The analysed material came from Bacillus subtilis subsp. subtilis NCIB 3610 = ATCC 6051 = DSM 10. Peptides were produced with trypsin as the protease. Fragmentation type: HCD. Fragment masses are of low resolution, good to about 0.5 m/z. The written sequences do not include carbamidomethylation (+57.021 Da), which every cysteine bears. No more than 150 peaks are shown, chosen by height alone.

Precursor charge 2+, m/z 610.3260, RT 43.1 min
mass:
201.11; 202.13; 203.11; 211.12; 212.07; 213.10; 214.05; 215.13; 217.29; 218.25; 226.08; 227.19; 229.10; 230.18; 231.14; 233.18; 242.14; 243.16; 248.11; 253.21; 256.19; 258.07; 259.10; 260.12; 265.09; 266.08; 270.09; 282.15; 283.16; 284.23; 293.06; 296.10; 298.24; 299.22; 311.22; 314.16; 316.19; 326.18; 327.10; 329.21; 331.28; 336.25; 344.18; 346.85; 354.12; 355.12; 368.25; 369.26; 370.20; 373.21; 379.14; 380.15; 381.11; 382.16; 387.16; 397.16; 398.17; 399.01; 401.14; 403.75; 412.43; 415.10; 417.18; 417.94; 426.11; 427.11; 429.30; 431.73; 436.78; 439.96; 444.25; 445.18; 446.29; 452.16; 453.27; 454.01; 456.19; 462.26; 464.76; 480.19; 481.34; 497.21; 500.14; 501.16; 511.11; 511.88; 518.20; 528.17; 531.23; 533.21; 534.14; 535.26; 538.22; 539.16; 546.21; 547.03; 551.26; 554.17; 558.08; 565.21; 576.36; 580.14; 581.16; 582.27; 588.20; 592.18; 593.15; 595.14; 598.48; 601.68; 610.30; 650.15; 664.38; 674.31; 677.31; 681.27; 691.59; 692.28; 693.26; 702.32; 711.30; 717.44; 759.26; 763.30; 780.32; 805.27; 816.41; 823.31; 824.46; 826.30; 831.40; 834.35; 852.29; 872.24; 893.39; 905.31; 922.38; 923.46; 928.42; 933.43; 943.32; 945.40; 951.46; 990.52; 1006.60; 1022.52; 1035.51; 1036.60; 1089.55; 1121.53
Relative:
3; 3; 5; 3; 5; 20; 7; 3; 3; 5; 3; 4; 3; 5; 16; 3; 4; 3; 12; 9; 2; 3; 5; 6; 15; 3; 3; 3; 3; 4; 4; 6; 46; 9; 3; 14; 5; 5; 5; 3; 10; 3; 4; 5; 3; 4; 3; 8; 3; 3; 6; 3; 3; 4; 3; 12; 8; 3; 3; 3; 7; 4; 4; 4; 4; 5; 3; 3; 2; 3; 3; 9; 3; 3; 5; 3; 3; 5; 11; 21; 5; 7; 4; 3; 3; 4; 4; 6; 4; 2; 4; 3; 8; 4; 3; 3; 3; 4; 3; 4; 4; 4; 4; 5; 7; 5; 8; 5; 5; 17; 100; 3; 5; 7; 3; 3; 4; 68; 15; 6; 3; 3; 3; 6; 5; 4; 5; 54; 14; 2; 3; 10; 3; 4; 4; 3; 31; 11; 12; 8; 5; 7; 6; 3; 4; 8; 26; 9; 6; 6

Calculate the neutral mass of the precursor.
Evaluating 2 × (m/z − 1.00728) gives 1218.637 Da.

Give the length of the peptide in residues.
It contains 11 residues.

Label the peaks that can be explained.
y6 692.28
y7 823.31
b3 or y5^2 298.24
y8 922.38
y9 1035.51
y4 480.19
y2-17 231.14
y6 13C 693.26
y7 13C 824.46
b4 397.16
y2 248.11
y8 13C 923.46
y9 13C 1036.60
a4 369.26
y7^2 412.43
y6-18 674.31
b5 528.17
y3 379.14
y4 13C 481.34
y7-18 805.27
y8-17 905.31

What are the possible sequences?
1. AILVMPDTMTK, 99%

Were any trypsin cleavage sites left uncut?
No missed sites.

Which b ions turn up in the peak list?
b4 and b5.